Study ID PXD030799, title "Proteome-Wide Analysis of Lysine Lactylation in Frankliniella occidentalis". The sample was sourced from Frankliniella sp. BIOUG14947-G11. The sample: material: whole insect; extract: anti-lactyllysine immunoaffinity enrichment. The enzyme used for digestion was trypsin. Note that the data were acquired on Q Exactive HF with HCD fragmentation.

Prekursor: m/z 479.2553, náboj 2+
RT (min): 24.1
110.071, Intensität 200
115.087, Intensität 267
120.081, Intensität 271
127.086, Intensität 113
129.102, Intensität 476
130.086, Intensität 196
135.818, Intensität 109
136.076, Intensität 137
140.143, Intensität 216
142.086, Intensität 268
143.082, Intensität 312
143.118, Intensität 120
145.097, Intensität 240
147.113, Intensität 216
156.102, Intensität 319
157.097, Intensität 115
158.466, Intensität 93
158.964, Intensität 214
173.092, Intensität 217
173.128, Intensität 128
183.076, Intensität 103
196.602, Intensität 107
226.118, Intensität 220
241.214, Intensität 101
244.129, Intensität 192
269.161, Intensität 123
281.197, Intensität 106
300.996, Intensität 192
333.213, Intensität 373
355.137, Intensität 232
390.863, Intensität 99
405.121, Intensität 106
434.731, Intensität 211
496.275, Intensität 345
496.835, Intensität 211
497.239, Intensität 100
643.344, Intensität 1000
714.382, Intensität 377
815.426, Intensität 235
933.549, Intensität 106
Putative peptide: AATAFYK(cm)K - moderate
Measured neutral mass: 956.496 Da
Annotation:
147.11  y1
333.21  y2
496.28  y3
643.34  y4
714.38  y5
815.43  y6
143.08  b2
244.13  b3
129.10  y1-H2O
130.09  y1-NH3
434.73  y7-H2O^2
226.12  b3-H2O
115.09  a2
145.10  int(AT-CO)
173.09  int(AT)
497.24  int(FYK(cm))
120.08  immonium F
136.08  immonium Y